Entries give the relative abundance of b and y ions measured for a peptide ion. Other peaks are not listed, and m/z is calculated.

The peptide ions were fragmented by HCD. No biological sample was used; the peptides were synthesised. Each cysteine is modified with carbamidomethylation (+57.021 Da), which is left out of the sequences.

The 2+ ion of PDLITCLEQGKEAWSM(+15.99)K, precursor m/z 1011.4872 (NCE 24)
213.09 : 87 <b2>
294.15 : 93 <y2>
326.17 : 304 <b3>
381.18 : 464 <y3>
439.26 : 354 <b4>
540.30 : 168 <b5>
567.26 : 180 <y4>
638.30 : 248 <y5>
767.34 : 173 <y6>
792.36 : 345 <y13++>
813.42 : 160 <b7>
848.91 : 292 <y14++>
895.43 : 91 <y7>
905.45 : 1000 <y15++>
938.43 : 180 <b16++>
942.46 : 218 <b8>
952.46 : 331 <y8>
1070.52 : 184 <b9>
1080.51 : 184 <y9>
1127.54 : 112 <b10>
1209.56 : 205 <y10>
1322.64 : 160 <y11>
1384.68 : 186 <b12>
1455.71 : 208 <b13>
1482.67 : 232 <y12>
1583.72 : 418 <y13>
1641.79 : 480 <b14>
1728.83 : 109 <b15>

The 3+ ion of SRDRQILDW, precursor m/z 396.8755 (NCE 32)
205.10 : 205 <y1>
244.14 : 99 <b2>
258.14 : 200 <b4++>
320.12 : 83 <y2>
322.17 : 514 <b5++>
359.17 : 123 <b3>
378.71 : 390 <b6++>
435.25 : 233 <b7++>
473.24 : 80 <y7++>
492.76 : 1000 <b8++>
515.27 : 78 <b4>
756.41 : 23 <b6>

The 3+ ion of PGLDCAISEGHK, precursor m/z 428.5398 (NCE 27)
147.11 : 67 <y1>
155.08 : 32 <b2>
268.17 : 26 <b3>
279.14 : 111 <y5++>
284.17 : 43 <y2>
335.68 : 60 <y6++>
341.19 : 145 <y3>
371.20 : 14 <y7++>
383.19 : 158 <b4>
451.21 : 27 <y8++>
470.24 : 128 <y4>
508.73 : 21 <y9++>
543.22 : 293 <b5>
557.27 : 1000 <y5>
565.27 : 44 <y10++>
593.78 : 83 <y11++>
614.26 : 500 <b6>
670.35 : 266 <y6>
727.34 : 40 <b7>
741.39 : 60 <y7>
1016.45 : 21 <y9>

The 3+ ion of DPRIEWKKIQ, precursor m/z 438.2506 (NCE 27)
147.08 : 236 <y1>
258.68 : 25 <y4++>
260.16 : 32 <y2>
306.16 : 40 <b5++>
351.72 : 1000 <y5++>
369.19 : 18 <b3>
388.26 : 115 <y3>
472.78 : 31 <y7++>
482.27 : 32 <b4>
516.35 : 201 <y4>
550.83 : 46 <y8++>
583.84 : 23 <b9++>
599.36 : 25 <y9++>
611.31 : 139 <b5>
702.43 : 67 <y5>

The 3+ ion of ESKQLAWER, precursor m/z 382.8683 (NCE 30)
173.09 : 3 <b3++>
175.12 : 375 <y1>
217.08 : 7 <b2>
245.62 : 27 <y3++>
304.16 : 277 <y2>
345.18 : 17 <b3>
422.22 : 46 <b7++>
490.24 : 1000 <y3>
561.28 : 333 <y4>
586.32 : 21 <b5>
657.36 : 4 <b6>
674.36 : 48 <y5>
802.42 : 40 <y6>

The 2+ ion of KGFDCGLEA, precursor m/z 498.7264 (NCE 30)
186.12 : 5 <b2>
219.10 : 94 <y2>
304.63 : 18 <b5++>
332.18 : 10 <y3>
333.14 : 46 <b6++>
333.19 : 32 <b3>
389.68 : 12 <b7++>
448.22 : 84 <b4>
454.20 : 11 <b8++>
549.23 : 7 <y5>
608.25 : 55 <b5>
665.27 : 849 <b6>
778.36 : 1000 <b7>
907.40 : 329 <b8>

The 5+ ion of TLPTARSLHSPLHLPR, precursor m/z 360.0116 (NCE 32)
175.12 : 695 <y1>
215.14 : 187 <b2>
261.66 : 544 <y4++>
272.17 : 1000 <y2>
318.20 : 67 <y5++>
366.73 : 274 <y6++>
385.26 : 729 <y3>
410.25 : 115 <y7++>
438.26 : 55 <y11+++>
461.94 : 50 <y12+++>
489.28 : 46 <b9++>
495.62 : 136 <y13+++>
522.31 : 1000 <y4>
635.40 : 249 <y5>
732.45 : 453 <y6>
819.48 : 112 <y7>

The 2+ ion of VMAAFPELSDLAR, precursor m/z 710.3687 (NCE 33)
175.12 : 33 <y1>
231.12 : 220 <b2>
246.16 : 10 <y2>
302.15 : 269 <b3>
359.24 : 86 <y3>
373.19 : 109 <b4>
450.74 : 149 <y8++>
474.27 : 14 <y4>
520.26 : 20 <b5>
524.28 : 54 <y9++>
561.30 : 41 <y5>
674.38 : 83 <y6>
803.43 : 52 <y7>
900.48 : 1000 <y8>
1047.55 : 206 <y9>
1118.58 : 111 <y10>
1189.62 : 174 <y11>
1320.66 : 8 <y12>

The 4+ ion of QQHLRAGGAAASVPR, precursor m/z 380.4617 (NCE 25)
136.59 : 39 <y2++>
175.12 : 194 <y1>
186.12 : 13 <y3++>
229.64 : 16 <y4++>
257.12 : 34 <b2>
265.16 : 15 <y5++>
272.17 : 1000 <y2>
332.19 : 16 <b5++>
367.71 : 17 <b6++>
371.24 : 160 <y3>
394.18 : 15 <b3>
396.22 : 36 <b7++>
424.73 : 46 <b8++>
458.27 : 604 <y4>
460.25 : 250 <b9++>
495.77 : 293 <b10++>
529.31 : 133 <y5>
531.28 : 125 <b11++>
563.33 : 15 <y12++>
574.80 : 93 <b12++>
663.37 : 16 <b5>
734.41 : 29 <b6>
848.45 : 13 <b8>
919.49 : 13 <b9>

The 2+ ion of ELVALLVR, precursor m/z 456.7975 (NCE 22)
175.12 : 95 <y1>
243.13 : 400 <b2>
250.68 : 15 <y4++>
274.19 : 224 <y2>
286.20 : 43 <y5++>
335.73 : 210 <y6++>
342.20 : 91 <b3>
387.27 : 733 <y3>
392.28 : 16 <y7++>
413.24 : 34 <b4>
500.36 : 581 <y4>
526.32 : 17 <b5>
571.39 : 1000 <y5>
639.41 : 7 <b6>
670.46 : 547 <y6>
738.48 : 1 <b7>
783.55 : 9 <y7>

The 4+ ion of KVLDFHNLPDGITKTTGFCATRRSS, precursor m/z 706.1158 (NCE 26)
106.05 : 74 <y1>
193.08 : 18 <y2>
228.17 : 54 <b2>
341.25 : 25 <b3>
370.71 : 63 <b6++>
427.73 : 476 <b7++>
456.28 : 115 <b4>
484.27 : 546 <b8++>
491.58 : 53 <y13+++>
532.80 : 19 <b9++>
548.28 : 339 <y15+++>
571.77 : 60 <y10++>
590.31 : 69 <b10++>
603.35 : 41 <b5>
618.82 : 41 <b11++>
618.98 : 592 <y17+++>
622.30 : 195 <y11++>
656.67 : 62 <y18+++>
675.36 : 93 <b12++>
686.34 : 153 <y12++>
694.68 : 103 <y19+++>
736.87 : 249 <y13++>
740.37 : 195 <y20+++>
789.39 : 256 <y21+++>
821.92 : 155 <y15++>
827.74 : 121 <y22+++>
854.45 : 81 <b7>
865.43 : 416 <y23+++>
879.43 : 120 <y16++>
898.45 : 178 <y24+++>
927.96 : 1000 <y17++>
967.54 : 130 <b8>
984.50 : 70 <y18++>
1041.52 : 75 <y19++>
1179.62 : 44 <b10>

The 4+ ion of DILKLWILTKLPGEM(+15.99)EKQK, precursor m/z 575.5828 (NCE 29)
147.11 : 417 <y1>
229.12 : 490 <b2>
340.18 : 67 <y5++>
342.20 : 147 <b3>
385.23 : 57 <b6++>
470.30 : 75 <b4>
473.26 : 254 <y12+++>
481.73 : 390 <y8++>
532.31 : 88 <y4>
538.28 : 230 <y9++>
583.38 : 164 <b5>
602.32 : 265 <y10++>
652.85 : 618 <y11++>
653.38 : 490 <y16+++>
691.07 : 1000 <y17+++>
709.39 : 597 <y12++>
765.93 : 150 <y13++>
769.46 : 363 <b6>
882.54 : 256 <b7>
915.51 : 232 <y15++>
962.46 : 191 <y8>